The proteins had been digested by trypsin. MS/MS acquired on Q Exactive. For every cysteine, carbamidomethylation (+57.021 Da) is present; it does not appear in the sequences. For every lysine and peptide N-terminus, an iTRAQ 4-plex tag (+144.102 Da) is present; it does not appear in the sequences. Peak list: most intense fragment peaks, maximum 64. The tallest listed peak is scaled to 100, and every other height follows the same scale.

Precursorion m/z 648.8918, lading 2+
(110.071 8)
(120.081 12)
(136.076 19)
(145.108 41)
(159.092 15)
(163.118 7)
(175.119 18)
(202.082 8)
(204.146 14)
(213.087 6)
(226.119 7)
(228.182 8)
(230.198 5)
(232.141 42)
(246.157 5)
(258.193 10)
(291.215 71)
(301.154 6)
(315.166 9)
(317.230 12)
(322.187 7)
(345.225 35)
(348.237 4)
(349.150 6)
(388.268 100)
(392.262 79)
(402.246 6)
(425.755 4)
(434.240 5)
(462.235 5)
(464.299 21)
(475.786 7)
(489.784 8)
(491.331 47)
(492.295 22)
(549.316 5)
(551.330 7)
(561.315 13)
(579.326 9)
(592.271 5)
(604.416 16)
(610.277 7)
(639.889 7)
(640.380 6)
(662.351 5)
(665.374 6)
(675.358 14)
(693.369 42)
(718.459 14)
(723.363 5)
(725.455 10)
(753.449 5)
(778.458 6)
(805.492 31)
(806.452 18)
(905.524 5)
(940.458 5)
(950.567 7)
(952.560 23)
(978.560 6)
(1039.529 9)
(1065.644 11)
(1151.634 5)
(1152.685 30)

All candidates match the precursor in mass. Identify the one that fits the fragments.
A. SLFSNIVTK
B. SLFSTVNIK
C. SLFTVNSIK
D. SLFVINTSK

A, peptide SLFSNIVTK.

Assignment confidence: 0.99
Annotation: 120.081 is imm(F) | 145.108 is cleaved tag | 202.082 is internal SN | 204.146 is a1 | 232.141 is b1 | 291.215 is y1 | 315.166 is internal SNI | 317.230 is a2 | 345.225 is b2 | 349.150 is internal FSN | 392.262 is y2 | 462.235 is internal LFSN | 464.299 is a3 | 491.331 is y3 | 492.295 is b3 | 551.330 is a4 | 561.315 is b4-H2O | 579.326 is b4 | 604.416 is y4 | 639.889 is parent-H2O(2+) | 640.380 is parent-NH3(2+) | 665.374 is a5 | 675.358 is b5-H2O | 693.369 is b5 | 718.459 is y5 | 778.458 is a6 | 805.492 is y6 | 806.452 is b6 | 905.524 is b7 | 952.560 is y7 | 1065.644 is y8